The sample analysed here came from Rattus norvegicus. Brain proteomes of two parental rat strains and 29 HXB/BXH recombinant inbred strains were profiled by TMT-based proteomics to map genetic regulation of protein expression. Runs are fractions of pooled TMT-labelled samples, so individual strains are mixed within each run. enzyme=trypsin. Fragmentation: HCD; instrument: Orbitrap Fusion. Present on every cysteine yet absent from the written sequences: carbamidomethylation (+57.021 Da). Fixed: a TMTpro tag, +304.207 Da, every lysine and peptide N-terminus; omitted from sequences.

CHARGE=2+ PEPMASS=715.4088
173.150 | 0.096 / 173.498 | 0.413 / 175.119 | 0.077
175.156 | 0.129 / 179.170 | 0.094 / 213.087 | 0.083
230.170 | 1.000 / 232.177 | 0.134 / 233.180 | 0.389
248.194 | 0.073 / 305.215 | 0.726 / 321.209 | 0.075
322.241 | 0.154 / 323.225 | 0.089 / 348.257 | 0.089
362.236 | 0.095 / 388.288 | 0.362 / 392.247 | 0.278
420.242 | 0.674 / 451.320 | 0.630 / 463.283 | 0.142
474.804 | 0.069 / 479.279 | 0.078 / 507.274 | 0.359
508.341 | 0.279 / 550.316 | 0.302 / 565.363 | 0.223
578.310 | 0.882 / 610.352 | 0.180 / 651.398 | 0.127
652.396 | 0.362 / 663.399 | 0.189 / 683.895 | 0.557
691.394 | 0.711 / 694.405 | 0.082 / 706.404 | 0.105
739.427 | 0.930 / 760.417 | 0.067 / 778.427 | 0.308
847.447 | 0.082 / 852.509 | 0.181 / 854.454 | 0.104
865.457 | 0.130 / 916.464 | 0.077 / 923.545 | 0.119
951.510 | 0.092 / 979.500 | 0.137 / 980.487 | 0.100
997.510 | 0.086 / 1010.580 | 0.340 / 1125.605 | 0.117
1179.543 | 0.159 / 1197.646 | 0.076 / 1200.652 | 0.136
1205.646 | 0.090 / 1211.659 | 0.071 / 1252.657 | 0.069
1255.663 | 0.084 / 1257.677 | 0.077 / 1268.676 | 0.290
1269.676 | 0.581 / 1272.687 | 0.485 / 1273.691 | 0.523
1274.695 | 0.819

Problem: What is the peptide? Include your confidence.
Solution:
1) DSAISSNK, almost certain, 99%

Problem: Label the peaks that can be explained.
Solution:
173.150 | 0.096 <unknown> / 173.498 | 0.413 <unknown> / 175.119 | 0.077 <unknown>
175.156 | 0.129 <unknown> / 179.170 | 0.094 <unknown> / 213.087 | 0.083 <unknown>
230.170 | 1.000 <unknown> / 232.177 | 0.134 <unknown> / 233.180 | 0.389 <unknown>
248.194 | 0.073 <unknown> / 305.215 | 0.726 <whole tag> / 321.209 | 0.075 <unknown>
322.241 | 0.154 <unknown> / 323.225 | 0.089 <unknown> / 348.257 | 0.089 <unknown>
362.236 | 0.095 <unknown> / 388.288 | 0.362 <unknown> / 392.247 | 0.278 <a1+>
420.242 | 0.674 <b1+> / 451.320 | 0.630 <y1+> / 463.283 | 0.142 <unknown>
474.804 | 0.069 <unknown> / 479.279 | 0.078 <a2+> / 507.274 | 0.359 <b2+>
508.341 | 0.279 <unknown> / 550.316 | 0.302 <a3+> / 565.363 | 0.223 <y2+>
578.310 | 0.882 <b3+> / 610.352 | 0.180 <unknown> / 651.398 | 0.127 <unknown>
652.396 | 0.362 <y3+> / 663.399 | 0.189 <a4+> / 683.895 | 0.557 <unknown>
691.394 | 0.711 <b4+> / 694.405 | 0.082 <unknown> / 706.404 | 0.105 <p-H2O++>
739.427 | 0.930 <y4+> / 760.417 | 0.067 <b5-H2O+> / 778.427 | 0.308 <b5+>
847.447 | 0.082 <b6-H2O+> / 852.509 | 0.181 <y5+> / 854.454 | 0.104 <unknown>
865.457 | 0.130 <b6+> / 916.464 | 0.077 <unknown> / 923.545 | 0.119 <y6+>
951.510 | 0.092 <a7+> / 979.500 | 0.137 <b7+> / 980.487 | 0.100 <unknown>
997.510 | 0.086 <unknown> / 1010.580 | 0.340 <y7+> / 1125.605 | 0.117 <unknown>
1179.543 | 0.159 <unknown> / 1197.646 | 0.076 <unknown> / 1200.652 | 0.136 <unknown>
1205.646 | 0.090 <unknown> / 1211.659 | 0.071 <unknown> / 1252.657 | 0.069 <unknown>
1255.663 | 0.084 <unknown> / 1257.677 | 0.077 <unknown> / 1268.676 | 0.290 <unknown>
1269.676 | 0.581 <unknown> / 1272.687 | 0.485 <unknown> / 1273.691 | 0.523 <unknown>
1274.695 | 0.819 <unknown>

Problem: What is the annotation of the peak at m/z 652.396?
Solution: The signal at m/z 652.396 is annotated y3+: the last 3 residues (SNK), charge 1+.

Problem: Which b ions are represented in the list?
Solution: b1, b2, b3, b4, b5, b6 and b7.

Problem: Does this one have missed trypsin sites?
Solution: Zero missed sites.